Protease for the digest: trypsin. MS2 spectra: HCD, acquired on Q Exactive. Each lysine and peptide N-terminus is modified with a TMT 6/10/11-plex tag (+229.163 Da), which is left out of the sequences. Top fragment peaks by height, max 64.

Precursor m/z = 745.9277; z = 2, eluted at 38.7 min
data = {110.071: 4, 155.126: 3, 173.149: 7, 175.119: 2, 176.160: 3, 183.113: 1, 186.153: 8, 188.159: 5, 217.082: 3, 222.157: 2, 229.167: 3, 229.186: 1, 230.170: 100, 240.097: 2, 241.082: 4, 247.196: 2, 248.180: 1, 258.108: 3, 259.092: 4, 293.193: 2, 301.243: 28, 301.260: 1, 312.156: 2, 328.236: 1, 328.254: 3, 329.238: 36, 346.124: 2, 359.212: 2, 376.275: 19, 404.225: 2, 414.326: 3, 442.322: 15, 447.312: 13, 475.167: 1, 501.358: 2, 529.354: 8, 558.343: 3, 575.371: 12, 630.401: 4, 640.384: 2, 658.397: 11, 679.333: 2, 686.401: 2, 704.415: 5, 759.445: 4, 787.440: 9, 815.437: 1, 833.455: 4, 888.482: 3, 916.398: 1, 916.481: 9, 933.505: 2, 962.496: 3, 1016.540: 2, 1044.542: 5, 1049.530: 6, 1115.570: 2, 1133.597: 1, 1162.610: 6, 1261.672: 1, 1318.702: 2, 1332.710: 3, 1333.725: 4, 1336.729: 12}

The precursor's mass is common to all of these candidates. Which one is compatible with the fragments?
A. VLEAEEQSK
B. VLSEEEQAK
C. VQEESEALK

It is B, VLSEEEQAK. Totals of matched b and y ions: 6 for A, 16 for B and 4 for C.

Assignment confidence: confident
Interpreted peaks: internal SE 217.08, tag ion 230.17, internal EQ-H2O 240.10, internal EE-H2O 241.08, internal EQ 258.11, internal EE 259.09, a1 301.24, b1 329.24, internal SEE 346.12, y1 376.28, a2 414.33, b2 442.32, y2 447.31, internal SEEE 475.17, a3 501.36, b3 529.35, y3-NH3 558.34, y3 575.37, a4 630.40, b4-H2O 640.38, b4 658.40, y4-H2O 686.40, y4 704.42, a5 759.45, b5 787.44, y5-H2O 815.44, y5 833.46, a6 888.48, b6 916.48, y6 962.50, a7 1016.54, b7 1044.54, y7 1049.53, b8 1115.57, y8 1162.61